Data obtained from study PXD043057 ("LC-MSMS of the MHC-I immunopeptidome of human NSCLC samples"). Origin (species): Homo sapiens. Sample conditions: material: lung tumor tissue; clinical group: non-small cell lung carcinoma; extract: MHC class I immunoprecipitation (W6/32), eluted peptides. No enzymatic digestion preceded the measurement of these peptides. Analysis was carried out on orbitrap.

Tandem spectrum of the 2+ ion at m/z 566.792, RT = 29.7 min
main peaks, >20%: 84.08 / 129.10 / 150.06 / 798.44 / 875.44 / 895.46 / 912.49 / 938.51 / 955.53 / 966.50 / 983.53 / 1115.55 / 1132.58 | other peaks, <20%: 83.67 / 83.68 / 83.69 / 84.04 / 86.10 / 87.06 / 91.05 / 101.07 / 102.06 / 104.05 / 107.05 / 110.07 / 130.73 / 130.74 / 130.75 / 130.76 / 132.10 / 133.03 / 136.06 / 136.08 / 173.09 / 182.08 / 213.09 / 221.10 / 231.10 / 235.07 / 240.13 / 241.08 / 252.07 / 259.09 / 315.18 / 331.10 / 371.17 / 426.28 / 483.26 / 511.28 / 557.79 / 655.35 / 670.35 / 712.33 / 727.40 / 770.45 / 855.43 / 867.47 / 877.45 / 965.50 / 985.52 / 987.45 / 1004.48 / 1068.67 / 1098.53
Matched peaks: 150.06: y1 +M; 221.10: y2 +A; 875.44: y8; 1004.48: y9 +E; 727.40: b6; 798.44: b7 +A; 912.49: b8 +N; 983.53: b9 +A; 987.45: y9-NH3; 240.13: b2-H2O; 895.46: b8-NH3; 966.50: b9-NH3; 483.26: b9-H2O(2+); 770.45: a7; 955.53: a9; 557.79: precursor-H2O(2+); 1132.58: precursor; 84.04: Imm-E-H2O; 84.08: Imm-K-NH3; 86.10: Imm-L/I; 87.06: Imm-N; 102.06: Imm-E; 104.05: Imm-M
Matches:
1) KEIREAANAM: 99%
Theoretical neutral mass: 1131.5706 Da | Intensity explained: 66% | Bonds covered: 6 of 9 | Protein's organism: Homo sapiens | Order not shown by the fragments: I3-A6